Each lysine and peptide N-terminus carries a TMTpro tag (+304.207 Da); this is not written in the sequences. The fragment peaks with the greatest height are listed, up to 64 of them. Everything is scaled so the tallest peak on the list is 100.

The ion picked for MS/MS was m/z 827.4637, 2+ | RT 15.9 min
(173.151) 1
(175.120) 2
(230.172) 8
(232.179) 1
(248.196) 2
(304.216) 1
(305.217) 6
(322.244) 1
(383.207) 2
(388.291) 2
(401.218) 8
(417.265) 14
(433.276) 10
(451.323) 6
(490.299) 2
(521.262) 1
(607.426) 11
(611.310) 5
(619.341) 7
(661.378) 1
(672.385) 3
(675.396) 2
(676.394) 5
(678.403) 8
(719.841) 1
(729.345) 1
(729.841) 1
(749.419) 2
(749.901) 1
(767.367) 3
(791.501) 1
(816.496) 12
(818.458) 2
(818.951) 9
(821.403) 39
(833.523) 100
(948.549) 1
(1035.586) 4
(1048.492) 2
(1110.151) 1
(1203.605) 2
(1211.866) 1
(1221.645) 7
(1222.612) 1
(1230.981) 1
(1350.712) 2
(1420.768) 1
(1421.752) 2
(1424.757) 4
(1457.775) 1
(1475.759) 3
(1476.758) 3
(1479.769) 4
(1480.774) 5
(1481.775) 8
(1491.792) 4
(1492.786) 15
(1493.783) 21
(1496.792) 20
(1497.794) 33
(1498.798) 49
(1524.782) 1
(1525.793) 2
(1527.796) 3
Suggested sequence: QGESDPERK
Match confidence: 99%
Monoisotopic mass: 1652.8979 Da | Mass error: +9.0 ppm | Matched intensity: 48% | Precursor neutral mass: 1652.913 Da | Residues the ladder does not order: P6-E7
Fragment matches: whole tag (305.217), internal PER (383.207), y4(2+) (417.265), b1 (433.276), y1 (451.323), b2 (490.299), y2 (607.426), b3 (619.341), y4-NH3 (816.496), p-H2O(2+) (818.458), p-NH3(2+) (818.951), b5 (821.403), y4 (833.523), y5 (948.549), y6 (1035.586), b8 (1203.605), y8 (1221.645)

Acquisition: The material is from Mus musculus. The study examines how protein solubility in mouse cerebellum changes with age, profiling soluble and insoluble (insolubilome) tissue fractions. Samples were pooled in one 18-plex TMT set, and each run is one basic pH reverse phase fraction of that pooled mix. Experimental condition: run type: fraction series; material: cerebellum; fraction: 42. Protease used: trypsin. Instrument used: Orbitrap Exploris 480. Fragmentation used: HCD.